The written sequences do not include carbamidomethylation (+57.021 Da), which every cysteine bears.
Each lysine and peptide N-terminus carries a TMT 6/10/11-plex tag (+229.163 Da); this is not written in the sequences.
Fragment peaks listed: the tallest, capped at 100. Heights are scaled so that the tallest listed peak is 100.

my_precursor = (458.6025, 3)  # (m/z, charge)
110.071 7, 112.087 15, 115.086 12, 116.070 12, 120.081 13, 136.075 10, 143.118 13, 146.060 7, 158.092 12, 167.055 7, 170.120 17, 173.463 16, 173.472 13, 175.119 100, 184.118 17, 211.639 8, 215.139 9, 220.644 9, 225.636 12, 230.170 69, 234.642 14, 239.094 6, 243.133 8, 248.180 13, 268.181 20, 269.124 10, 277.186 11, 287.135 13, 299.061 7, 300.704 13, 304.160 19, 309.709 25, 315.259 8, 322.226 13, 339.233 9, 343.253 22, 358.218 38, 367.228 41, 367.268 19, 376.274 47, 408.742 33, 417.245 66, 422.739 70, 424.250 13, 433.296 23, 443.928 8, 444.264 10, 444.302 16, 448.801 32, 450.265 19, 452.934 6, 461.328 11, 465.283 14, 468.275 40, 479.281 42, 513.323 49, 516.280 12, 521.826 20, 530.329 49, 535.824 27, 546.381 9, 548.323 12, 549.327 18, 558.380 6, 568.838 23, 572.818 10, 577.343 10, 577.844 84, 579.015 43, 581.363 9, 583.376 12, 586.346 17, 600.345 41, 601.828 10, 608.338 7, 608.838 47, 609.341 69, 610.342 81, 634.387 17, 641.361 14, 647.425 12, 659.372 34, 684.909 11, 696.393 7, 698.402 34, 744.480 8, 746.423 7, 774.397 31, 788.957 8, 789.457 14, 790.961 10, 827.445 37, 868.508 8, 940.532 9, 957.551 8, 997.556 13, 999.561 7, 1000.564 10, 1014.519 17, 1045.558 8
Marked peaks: 175.119 y1 +R; 304.160 y2 +E; 417.245 y3 +I; 530.329 y4 +I; 659.372 y5 +E; 774.397 y6 +D; 516.280 y8++ +TR; 343.253 b1 +I; 444.302 b2 +T; 300.704 b3++ +R; 358.218 b4++ +D; 422.739 b5++ +E; 957.551 b6 +I; 479.281 b6++; 535.824 b7++ +I; 600.345 b8++ +E; 158.092 y1-NH3; 287.135 y2-NH3; 641.361 y5-H2O; 1014.519 y8-NH3; 583.376 b3-NH3; 698.402 b4-NH3; 827.445 b5-NH3; 940.532 b6-NH3; 315.259 a1; 112.087 immonium R-NH3; 230.170 whole tag
Suggested sequence: ITRDEIIER (99%)
Molecular formula: C56[13C]4H105N16[15N]O19
Theoretical neutral mass: 1372.7877 Da
Precursor mass error: -1.5 ppm
Bonds covered: 8 of 8
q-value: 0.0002
Source protein: SH3b domain-containing protein (CTHT_0064900, G0SG36)
Protein positions: 112-120

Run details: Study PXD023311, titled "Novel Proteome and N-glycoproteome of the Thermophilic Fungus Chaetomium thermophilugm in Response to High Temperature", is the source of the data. Sample organism: Thermochaetoides thermophila. Proteins were proteolysed with trypsin. Tandem mass spectra were obtained on Q Exactive Plus by means of HCD fragmentation.